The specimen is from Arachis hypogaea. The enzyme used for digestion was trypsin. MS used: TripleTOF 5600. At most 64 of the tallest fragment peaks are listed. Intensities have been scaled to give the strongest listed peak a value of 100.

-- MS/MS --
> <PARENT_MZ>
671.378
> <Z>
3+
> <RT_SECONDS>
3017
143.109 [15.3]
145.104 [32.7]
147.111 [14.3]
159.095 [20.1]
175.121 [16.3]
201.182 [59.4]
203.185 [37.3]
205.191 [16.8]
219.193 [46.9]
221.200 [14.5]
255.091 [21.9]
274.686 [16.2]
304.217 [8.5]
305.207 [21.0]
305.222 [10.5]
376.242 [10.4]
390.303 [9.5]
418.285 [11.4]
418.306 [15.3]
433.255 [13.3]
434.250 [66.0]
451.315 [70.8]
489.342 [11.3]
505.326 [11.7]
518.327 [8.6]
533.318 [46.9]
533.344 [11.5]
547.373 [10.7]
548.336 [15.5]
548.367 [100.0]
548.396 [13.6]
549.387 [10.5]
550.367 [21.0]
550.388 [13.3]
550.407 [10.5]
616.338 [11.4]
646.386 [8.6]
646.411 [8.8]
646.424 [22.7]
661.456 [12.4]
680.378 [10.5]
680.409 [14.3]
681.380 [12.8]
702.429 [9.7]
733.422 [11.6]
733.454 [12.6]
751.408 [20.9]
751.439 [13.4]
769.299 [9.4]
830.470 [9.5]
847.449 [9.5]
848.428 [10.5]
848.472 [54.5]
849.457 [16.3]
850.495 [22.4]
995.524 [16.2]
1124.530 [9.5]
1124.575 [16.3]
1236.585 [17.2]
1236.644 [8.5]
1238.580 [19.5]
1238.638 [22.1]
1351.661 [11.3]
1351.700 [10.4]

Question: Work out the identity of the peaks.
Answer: 548.37 -> y2, 451.32 -> y1, 434.25 -> b1, 848.47 -> b5, 533.32 -> b2, 1238.64 -> b8, 1124.58 -> b7, 274.69 -> y2^2+, 995.52 -> b6, 733.45 -> b4, 661.46 -> y3, 505.33 -> a2, 1351.70 -> b9, 830.47 -> b5-H2O, 646.41 -> b3

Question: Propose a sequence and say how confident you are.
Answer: [iTRAQ8plex]-EVLSDFENLLPK[iTRAQ8plex] (confidence 99%)

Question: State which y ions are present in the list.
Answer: y1, y2 and y3.

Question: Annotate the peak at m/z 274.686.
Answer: m/z 274.686 is identified as y2^2+, representing the last 2 residues (PK), charge 2+.

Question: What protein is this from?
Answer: glutamate synthase (NADH) (Ahy_A07g034061, A0A445CAS1), residues 1674 to 1685; number of other genes with the same peptide: 1.

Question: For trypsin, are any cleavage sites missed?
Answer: None were missed.